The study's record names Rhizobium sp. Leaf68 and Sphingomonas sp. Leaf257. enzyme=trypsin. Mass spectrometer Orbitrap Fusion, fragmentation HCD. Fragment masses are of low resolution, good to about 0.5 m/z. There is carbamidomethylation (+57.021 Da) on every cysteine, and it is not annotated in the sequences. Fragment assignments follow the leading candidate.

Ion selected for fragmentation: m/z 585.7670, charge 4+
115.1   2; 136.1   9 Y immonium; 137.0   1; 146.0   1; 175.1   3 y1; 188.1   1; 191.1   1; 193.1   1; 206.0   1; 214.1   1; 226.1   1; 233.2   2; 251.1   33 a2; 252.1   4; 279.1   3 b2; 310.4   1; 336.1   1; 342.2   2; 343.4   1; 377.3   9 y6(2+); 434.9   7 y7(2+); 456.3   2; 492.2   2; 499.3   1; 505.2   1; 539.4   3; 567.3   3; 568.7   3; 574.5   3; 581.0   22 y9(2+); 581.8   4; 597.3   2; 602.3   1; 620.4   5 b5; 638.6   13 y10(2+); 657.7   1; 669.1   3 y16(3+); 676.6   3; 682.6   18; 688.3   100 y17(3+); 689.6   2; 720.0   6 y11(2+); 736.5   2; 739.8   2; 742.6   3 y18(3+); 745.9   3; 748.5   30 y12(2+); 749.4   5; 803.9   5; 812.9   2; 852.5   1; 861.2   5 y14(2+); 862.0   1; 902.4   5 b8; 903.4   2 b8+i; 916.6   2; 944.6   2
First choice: DYGRQPQGYDYEDRGFFAR
Match confidence: near certain, 99%
Mods: none
Molecular formula: C104H142N30O33
Theoretical neutral mass: 2339.0356 Da
Precursor mass error: +1.4 ppm
Observed mass: 2339.039 Da